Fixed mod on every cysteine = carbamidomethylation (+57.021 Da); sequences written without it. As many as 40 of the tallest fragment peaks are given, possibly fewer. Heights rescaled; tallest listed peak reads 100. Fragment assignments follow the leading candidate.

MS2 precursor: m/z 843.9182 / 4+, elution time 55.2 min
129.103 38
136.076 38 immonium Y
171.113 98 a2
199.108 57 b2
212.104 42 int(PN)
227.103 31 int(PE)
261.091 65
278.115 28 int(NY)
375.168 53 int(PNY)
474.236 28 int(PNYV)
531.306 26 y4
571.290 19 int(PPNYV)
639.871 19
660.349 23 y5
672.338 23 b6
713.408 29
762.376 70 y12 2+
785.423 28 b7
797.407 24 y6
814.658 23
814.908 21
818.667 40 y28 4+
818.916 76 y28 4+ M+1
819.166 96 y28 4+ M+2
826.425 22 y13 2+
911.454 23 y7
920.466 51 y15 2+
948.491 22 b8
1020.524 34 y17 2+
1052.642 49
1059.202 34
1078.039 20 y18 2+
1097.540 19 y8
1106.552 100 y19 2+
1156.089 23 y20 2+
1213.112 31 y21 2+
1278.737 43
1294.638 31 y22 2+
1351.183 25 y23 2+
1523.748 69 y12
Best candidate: TPPNYVLYNVGDSLSTKPELSWNHELGWR
Confidence: highly likely, 90%
Alternatives: -
Modifications: none
Chemical formula: C154H226N40O46
Calculated monoisotopic mass: 3371.6575 Da
Precursor mass error: -4.1 ppm
Explained intensity: 80%
Measured neutral mass: 3371.644 Da

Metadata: Protease used: trypsin. MS instrument: Orbitrap Fusion Lumos | fragmentation: HCD.